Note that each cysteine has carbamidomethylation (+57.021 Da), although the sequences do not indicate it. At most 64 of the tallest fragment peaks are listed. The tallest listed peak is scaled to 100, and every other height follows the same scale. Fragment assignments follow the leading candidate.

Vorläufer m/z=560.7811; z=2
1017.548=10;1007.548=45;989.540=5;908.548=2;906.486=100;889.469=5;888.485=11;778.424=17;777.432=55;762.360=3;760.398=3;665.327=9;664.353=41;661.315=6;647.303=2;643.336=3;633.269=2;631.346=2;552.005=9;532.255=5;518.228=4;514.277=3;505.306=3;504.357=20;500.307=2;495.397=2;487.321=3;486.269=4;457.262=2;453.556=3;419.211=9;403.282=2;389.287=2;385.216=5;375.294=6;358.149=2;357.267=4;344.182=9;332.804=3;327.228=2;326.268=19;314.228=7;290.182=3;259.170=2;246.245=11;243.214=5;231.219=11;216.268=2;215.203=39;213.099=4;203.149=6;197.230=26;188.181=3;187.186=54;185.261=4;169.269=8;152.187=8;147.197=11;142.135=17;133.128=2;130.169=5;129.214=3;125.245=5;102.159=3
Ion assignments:
ion	m/z
b3 +LTE	344.182
b4 +L	457.262
Leading candidate: LTELCEEVK [80%]
Observed mass: 1119.548 Da

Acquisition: Sample conditions: run type: standard. The method of fragmentation was HCD. The sample consists of synthetic peptides.